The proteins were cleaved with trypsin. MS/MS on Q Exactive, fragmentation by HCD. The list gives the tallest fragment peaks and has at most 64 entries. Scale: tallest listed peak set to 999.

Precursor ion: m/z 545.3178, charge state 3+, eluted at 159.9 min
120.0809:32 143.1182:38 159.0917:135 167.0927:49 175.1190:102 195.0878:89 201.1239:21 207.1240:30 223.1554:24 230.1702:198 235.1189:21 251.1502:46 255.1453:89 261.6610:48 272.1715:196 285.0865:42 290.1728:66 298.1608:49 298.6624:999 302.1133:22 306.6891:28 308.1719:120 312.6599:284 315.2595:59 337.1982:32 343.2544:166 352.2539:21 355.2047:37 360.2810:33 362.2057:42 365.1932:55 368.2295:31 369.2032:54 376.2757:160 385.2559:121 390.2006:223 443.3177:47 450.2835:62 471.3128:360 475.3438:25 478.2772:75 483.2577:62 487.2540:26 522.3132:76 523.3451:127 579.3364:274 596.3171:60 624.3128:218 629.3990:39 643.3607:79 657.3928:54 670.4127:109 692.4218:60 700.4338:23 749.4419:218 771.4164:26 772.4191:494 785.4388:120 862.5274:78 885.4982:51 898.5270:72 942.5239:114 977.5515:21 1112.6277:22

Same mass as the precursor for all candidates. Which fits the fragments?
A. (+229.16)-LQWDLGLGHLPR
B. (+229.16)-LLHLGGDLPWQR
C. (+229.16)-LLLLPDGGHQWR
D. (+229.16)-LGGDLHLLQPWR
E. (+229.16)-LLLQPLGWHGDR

Answer: A
Count the b and y ions that match: 18 for A, 2 for B, 2 for C, 2 for D and 2 for E.

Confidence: 0.99
Marked peaks: 772.4191 b4, 471.3128 b2, 579.3364 y5, 749.4419 y7, 230.1702 tag ion, 272.1715 y2, 343.2544 b1, 159.0917 imm(W), 385.2559 y3, 308.1719 LGH internal, 942.5239 b6, 175.1190 y1, 195.0878 GH internal, 255.1453 y2-NH3, 862.5274 y8, 522.3132 y4, 290.1728 y5++, 692.4218 y6, 315.2595 a1, 365.1932 GLGH internal, 657.3928 b3, 885.4982 b5, 167.0927 GH-CO internal, 261.6610 y4++, 443.3177 a2, 251.1502 HL internal, 629.3990 a3, 368.2295 y3-NH3, 223.1554 HL-CO internal, 302.1133 WD internal, 1112.6277 b8, 977.5515 y9